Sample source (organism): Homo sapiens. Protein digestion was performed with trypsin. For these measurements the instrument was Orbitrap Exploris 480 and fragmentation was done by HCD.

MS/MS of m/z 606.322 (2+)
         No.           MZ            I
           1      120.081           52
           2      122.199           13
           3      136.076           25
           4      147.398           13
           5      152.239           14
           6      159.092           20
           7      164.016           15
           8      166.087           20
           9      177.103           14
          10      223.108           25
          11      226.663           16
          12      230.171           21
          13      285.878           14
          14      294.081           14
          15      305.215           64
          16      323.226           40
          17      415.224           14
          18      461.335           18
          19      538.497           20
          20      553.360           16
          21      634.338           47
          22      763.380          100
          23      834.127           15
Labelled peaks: 763.380 is b4, 305.215 is tag ion, 120.081 is F immonium, 634.338 is b3, 223.108 is y2, 166.087 is y1
Suggested sequence: [TMTpro]-VDDEILGF (prob. 98%)
Modified residues: a TMTpro tag on the N-terminus
Calculated monoisotopic mass: 1210.6406 Da
Explained intensity: 51%
Backbone bonds with an ion: 4 of 7
Neutral mass: 1210.629 Da
Cleavage: one end was not made by the enzyme